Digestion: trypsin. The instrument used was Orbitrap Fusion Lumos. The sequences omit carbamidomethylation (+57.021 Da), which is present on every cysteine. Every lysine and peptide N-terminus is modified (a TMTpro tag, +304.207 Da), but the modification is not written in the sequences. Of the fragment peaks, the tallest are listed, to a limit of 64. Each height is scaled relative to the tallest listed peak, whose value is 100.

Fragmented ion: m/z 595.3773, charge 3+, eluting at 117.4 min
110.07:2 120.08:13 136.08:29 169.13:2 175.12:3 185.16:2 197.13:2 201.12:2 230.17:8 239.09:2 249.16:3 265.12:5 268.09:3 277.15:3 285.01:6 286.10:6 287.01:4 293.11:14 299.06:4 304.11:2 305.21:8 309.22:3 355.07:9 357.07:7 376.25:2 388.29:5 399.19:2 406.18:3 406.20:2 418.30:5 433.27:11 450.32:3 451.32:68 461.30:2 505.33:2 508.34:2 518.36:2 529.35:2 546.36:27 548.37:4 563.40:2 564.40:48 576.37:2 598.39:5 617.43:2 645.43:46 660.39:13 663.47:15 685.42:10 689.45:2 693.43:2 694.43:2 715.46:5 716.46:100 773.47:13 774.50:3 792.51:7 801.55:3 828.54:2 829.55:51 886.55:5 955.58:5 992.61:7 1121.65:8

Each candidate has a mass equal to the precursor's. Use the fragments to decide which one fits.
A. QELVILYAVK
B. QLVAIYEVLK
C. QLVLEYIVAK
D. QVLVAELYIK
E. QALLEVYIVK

B

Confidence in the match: 0.99
Fragment assignments:
136.08	imm(Y)
249.16	internal-IY-28
265.12	internal-YE-28
277.15	internal-IY
293.11	internal-YE
305.21	tag ion
406.20	internal-IYE
433.27	b1
451.32	y1
518.36	a2
546.36	b2
564.40	y2
617.43	a3
645.43	b3
663.47	y3
716.46	b4
774.50	y4-18
792.51	y4
801.55	a5
829.55	b5
955.58	y5
992.61	b6
1121.65	b7